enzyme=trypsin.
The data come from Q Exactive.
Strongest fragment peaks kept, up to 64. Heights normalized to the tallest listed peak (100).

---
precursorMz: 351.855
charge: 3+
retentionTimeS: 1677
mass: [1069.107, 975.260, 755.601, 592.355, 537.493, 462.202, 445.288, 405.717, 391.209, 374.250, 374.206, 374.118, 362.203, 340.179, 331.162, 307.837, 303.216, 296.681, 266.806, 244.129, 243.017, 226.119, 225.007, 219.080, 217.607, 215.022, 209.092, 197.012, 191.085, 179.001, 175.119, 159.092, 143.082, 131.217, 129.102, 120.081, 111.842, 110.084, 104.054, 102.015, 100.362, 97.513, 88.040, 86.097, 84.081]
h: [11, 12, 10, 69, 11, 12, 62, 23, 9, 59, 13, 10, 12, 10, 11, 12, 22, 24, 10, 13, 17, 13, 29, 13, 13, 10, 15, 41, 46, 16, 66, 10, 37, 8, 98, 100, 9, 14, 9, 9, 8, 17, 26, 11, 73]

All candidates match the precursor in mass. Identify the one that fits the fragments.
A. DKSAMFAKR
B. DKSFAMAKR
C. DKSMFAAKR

It's C: DKSMFAAKR.

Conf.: confident
Peak identities: 120.08 is Imm-F; 84.08 is Imm-K-NH3; 592.36 is y5; 175.12 is y1; 445.29 is y4; 374.25 is y3; 191.09 is internal SM-CO; 143.08 is internal AA; 88.04 is a1; 296.68 is y5²⁺; 405.72 is y7²⁺; 303.22 is y2; 219.08 is internal SM; 226.12 is b2-H2O; 244.13 is b2; 462.20 is b4; 362.20 is y6²⁺; 331.16 is b3; 104.05 is Imm-M